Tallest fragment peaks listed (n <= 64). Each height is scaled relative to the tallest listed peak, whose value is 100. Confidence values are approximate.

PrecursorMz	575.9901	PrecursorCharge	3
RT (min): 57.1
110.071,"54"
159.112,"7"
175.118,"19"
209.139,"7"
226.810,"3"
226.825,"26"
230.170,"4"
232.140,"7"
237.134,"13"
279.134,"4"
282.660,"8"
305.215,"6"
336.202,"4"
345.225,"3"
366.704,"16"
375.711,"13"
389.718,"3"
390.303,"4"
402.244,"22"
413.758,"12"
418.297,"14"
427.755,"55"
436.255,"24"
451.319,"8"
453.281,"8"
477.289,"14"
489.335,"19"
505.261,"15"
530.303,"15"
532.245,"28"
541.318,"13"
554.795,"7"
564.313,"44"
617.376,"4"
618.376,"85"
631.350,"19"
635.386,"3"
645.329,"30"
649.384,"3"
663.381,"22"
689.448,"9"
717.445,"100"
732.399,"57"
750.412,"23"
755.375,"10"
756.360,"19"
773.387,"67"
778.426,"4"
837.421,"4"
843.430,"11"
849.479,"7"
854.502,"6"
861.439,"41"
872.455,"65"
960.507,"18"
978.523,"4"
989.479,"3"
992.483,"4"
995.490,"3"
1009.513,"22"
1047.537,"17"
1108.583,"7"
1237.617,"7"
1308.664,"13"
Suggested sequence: (tmtpro)-IAEVHVQLGQGDR, 99%
Mods: a TMTpro tag on the N-terminus; Molecular formula: C68[13C]7H125N21[15N]2O23; Calculated monoisotopic mass: 1724.9494 Da; Intensity explained: 60%; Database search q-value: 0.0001; Protein: Putative TPR domain protein (Bd0123, Q6MRG2); Taxon: Bdellovibrio bacteriovorus; Measured neutral mass: 1724.948 Da; Order not fixed by the main ion series: G9-D12
Fragment assignments: 110.071 Imm-H, 175.118 y1, 209.139 internal VH-CO, 237.134 internal VH, 305.215 tag ion, 336.202 internal VHV, 390.303 a1, 418.297 b1, 427.755 b5(2+), 477.289 b6(2+), 489.335 b2, 505.261 y9(2+), 532.245 y5, 541.318 b7(2+), 554.795 y10(2+), 618.376 b3, 645.329 y6, 689.448 a4, 717.445 b4, 755.375 y7-H2O, 756.360 y7-NH3, 773.387 y7, 854.502 b5, 872.455 y8, 992.483 y9-NH3, 1009.513 y9, 1108.583 y10, 1237.617 y11, 1308.664 y12

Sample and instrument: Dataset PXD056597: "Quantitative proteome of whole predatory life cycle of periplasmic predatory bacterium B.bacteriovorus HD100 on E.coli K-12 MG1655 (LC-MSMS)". Source organism: Bdellovibrio bacteriovorus HD100. Conditions of this sample: strain: HD100 and K-12 MG1655; material: cell pellet; genotype: wild type; medium: Ca/HEPES buffer. Proteins were proteolysed with trypsin. Instrument | Orbitrap Fusion Lumos.